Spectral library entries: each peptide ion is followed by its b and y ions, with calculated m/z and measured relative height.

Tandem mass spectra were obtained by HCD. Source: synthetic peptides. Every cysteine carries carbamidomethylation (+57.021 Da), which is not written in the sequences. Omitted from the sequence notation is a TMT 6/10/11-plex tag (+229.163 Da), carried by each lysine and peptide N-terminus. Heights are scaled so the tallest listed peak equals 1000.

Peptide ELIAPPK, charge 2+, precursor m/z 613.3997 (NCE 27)
359.2128, 480 b1
376.2757, 250 y1
472.2969, 450 b2
473.3285, 130 y2
570.3813, 1000 y3
585.3809, 450 b3
641.4184, 390 y4
656.4180, 620 b4
753.4708, 10 b5
754.5024, 90 y5
867.5865, 70 y6

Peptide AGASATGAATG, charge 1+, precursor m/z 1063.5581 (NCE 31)
301.2073, 270 b1
358.2288, 180 b2
429.2659, 460 b3
477.2303, 30 y6
516.2979, 590 b4
587.3350, 690 b5
688.3827, 590 b6
745.4042, 560 b7
763.3581, 20 y10
816.4413, 1000 b8
887.4784, 710 b9
988.5261, 320 b10

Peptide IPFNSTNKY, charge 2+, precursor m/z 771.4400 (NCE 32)
343.2543, 1000 b1
440.3070, 20 b2
539.3391, 70 y2
587.3754, 30 b3
600.3165, 120 y8(2+)
653.3820, 80 y3
680.9031, 70 b8(2+)
701.4184, 30 b4
754.4297, 70 y4
788.4504, 20 b5
841.4617, 90 y5
955.5046, 110 y6
1003.5410, 20 b7
1102.5730, 50 y7
1199.6259, 900 y8

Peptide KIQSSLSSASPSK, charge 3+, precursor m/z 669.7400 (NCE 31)
280.6839, 220 y3(2+)
294.2177, 40 b1(2+)
324.1999, 70 y4(2+)
350.7597, 60 b2(2+)
376.2757, 120 y1
403.2345, 20 y6(2+)
414.7890, 190 b3(2+)
458.3050, 130 b4(2+)
463.3078, 130 y2
501.8210, 410 b5(2+)
558.3631, 530 b6(2+)
560.3605, 1000 y3
587.4281, 30 b1
601.8791, 600 b7(2+)
645.3951, 520 b8(2+)
647.3926, 590 y4
680.9136, 610 b9(2+)
700.5121, 30 b2
718.4297, 240 y5
724.4297, 860 b10(2+)
805.4617, 240 y6
816.4720, 30 b12(2+)
828.5707, 30 b3
892.4937, 330 y7
915.6028, 20 b4
1002.6348, 40 b5
1005.5778, 60 y8
1092.6099, 40 y9
1115.7189, 40 b6
1179.6418, 50 y10
1202.7509, 30 b7
1289.7830, 20 b8
1307.7004, 20 y11
1360.8201, 40 b9
1420.7845, 20 y12
1447.8521, 50 b10

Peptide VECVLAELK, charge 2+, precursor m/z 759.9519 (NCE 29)
329.2386, 890 b1
376.2757, 710 y1
458.2812, 820 b2
489.3598, 990 y2
618.3119, 320 b3
618.4024, 500 y3
689.4395, 820 y4
717.3802, 770 b4
802.5236, 870 y5
830.4644, 840 b5
901.5015, 430 b6
1030.5441, 1000 b7
1061.6227, 710 y7
1143.6282, 520 b8
1190.6653, 760 y8

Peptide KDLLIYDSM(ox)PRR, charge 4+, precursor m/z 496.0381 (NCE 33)
175.1190, 170 y1
214.6400, 70 y3(2+)
294.2177, 40 b1(2+)
331.6738, 630 y5(2+)
351.7312, 500 b2(2+)
408.2732, 190 b3(2+)
428.2728, 60 y3
464.8152, 460 b4(2+)
470.7189, 20 y7(2+)
521.3572, 430 b5(2+)
527.2609, 20 y8(2+)
583.8030, 20 y9(2+)
602.8889, 80 b6(2+)
603.0111, 50 b11(3+)
640.3450, 70 y10(2+)
660.4024, 1000 b7(2+)
703.9184, 60 b8(2+)

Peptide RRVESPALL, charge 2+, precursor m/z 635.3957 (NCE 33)
132.1019, 50 y1
245.1860, 130 y2
385.7454, 600 b4(2+)
413.2758, 150 y4
429.2614, 240 b5(2+)
477.7878, 40 b6(2+)
500.3079, 230 y5
513.3063, 560 b7(2+)
542.3724, 70 b2
569.8483, 1000 b8(2+)
641.4409, 70 b3
770.4835, 190 b4
884.5200, 80 y8
1025.6053, 30 b7

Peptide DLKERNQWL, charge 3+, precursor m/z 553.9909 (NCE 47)
132.1019, 150 y1
318.1812, 90 y2
345.1971, 1000 b1
408.2732, 670 b3(2+)
458.2812, 270 b2
472.7945, 530 b4(2+)
550.8450, 70 b5(2+)
601.8458, 200 y7(2+)
607.8665, 340 b6(2+)
658.3878, 260 y8(2+)
671.8958, 70 b7(2+)
716.3839, 150 y5
845.4265, 50 y6
944.5817, 50 b4

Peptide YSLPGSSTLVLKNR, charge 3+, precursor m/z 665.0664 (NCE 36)
175.1190, 250 y1
289.1619, 62 y2
380.2556, 62 y4(2+)
393.2336, 312 b1
429.7898, 62 y5(2+)
480.2656, 375 b2
486.3318, 62 y6(2+)
593.3496, 688 b3
646.4198, 125 y3
700.9248, 1000 y11(2+)
747.4238, 125 b5
757.4668, 125 y12(2+)
759.5038, 188 y4
800.9828, 250 y13(2+)
834.4559, 125 b6
858.5723, 188 y5
910.0401, 188 b13(2+)
921.4879, 62 b7
971.6563, 62 y6
1022.5356, 125 b8
1135.6196, 62 b9
1246.7681, 62 y9
1400.8423, 250 y11

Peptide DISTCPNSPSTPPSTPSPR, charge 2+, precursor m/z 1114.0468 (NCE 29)
175.1190, 20 y1
272.1717, 50 y2
345.1971, 450 b1
456.2565, 210 y4
458.2812, 320 b2
545.3132, 220 b3
557.3042, 70 y5
646.3609, 250 b4
711.3546, 40 y14(2+)
741.3890, 110 y7
806.3916, 660 b5
838.4418, 1000 y8
939.4894, 90 y9
1017.4872, 170 b7
1026.5215, 50 y10
1104.5193, 370 b8
1123.5742, 550 y11
1210.6062, 190 y12
1288.6041, 110 b10
1324.6492, 30 y13
1389.6517, 430 b11
1421.7019, 950 y14
1581.7325, 200 y15
1682.7803, 140 y16
1769.8123, 250 y17
1771.8370, 60 b15
1882.8964, 120 y18

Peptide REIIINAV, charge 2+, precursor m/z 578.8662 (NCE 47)
118.0863, 449 y1
189.1234, 388 y2
371.2447, 1000 b4(2+)
386.2713, 347 b1
427.7867, 490 b5(2+)
484.8082, 653 b6(2+)
515.3139, 571 b2
628.3979, 959 b3
741.4821, 898 b4
854.5661, 204 b5
968.6090, 245 b6

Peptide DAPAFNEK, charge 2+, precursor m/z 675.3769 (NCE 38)
345.1971, 1000 b1
376.2757, 430 y1
416.2343, 650 b2
467.7634, 50 y6(2+)
505.3183, 160 y2
513.2870, 90 b3
584.3242, 190 b4
619.3613, 250 y3
731.3926, 120 b5
766.4297, 180 y4
837.4668, 100 y5
845.4355, 100 b6
934.5195, 490 y6
974.4781, 90 b7
1005.5566, 260 y7